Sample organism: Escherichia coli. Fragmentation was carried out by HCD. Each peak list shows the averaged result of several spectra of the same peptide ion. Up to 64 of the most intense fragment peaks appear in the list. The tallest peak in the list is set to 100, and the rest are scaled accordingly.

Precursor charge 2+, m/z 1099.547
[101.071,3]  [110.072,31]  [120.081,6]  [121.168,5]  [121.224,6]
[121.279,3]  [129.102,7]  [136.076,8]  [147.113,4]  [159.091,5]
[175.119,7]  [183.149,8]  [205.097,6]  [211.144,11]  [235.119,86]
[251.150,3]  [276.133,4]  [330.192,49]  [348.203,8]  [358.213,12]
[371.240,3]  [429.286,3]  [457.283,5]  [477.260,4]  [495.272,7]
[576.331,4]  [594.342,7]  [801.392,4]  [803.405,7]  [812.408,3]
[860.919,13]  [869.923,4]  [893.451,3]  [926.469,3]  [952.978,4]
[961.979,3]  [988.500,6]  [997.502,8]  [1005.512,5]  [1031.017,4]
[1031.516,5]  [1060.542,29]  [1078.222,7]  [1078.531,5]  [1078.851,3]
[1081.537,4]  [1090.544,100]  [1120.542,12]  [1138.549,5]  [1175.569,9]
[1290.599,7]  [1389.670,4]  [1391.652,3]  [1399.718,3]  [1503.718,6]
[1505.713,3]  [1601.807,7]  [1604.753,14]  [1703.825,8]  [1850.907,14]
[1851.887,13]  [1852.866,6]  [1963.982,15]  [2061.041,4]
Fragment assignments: 110.07 imm(H); 120.08 imm(F); 159.09 imm(W); 183.15 internal PL-28; 205.10 y1; 211.14 internal PL; 235.12 b2; 276.13 y2; 330.19 b3-18; 348.20 b3; 358.21 internal PLF; 371.24 internal TRL; 457.28 internal PLFV; 477.26 b4-18; 495.27 b4; 576.33 b5-18; 594.34 b5; 803.41 y7; 812.41 b14^2; 860.92 b15-18^2; 869.92 b15^2; 926.47 b16^2; 952.98 b17-18^2; 961.98 b17^2; 988.50 b18-18^2; 997.50 b18^2; 1005.51 b9-18; 1031.02 y18^2; 1031.52 y18^2 13C; 1060.54 y9; 1090.54 p-18^2; 1120.54 b10-18; 1138.55 b10; 1175.57 y10; 1290.60 y11; 1389.67 y12; 1503.72 y13; 1604.75 y14; 1703.83 y15; 1850.91 y16; 1851.89 y16 13C; 1852.87 y16 13C2; 1963.98 y17; 2061.04 y18
First choice: HPLFVTNVDDTRLDDIAAW
Reliability: 99%
Calculated mass: 2197.0804 Da | From protein: NADH-quinone oxidoreductase subunit G (nuoG, P33602) | Position in protein: 427-445 | Species: Escherichia coli | Residues the ladder does not order: T11-R12, L13-D14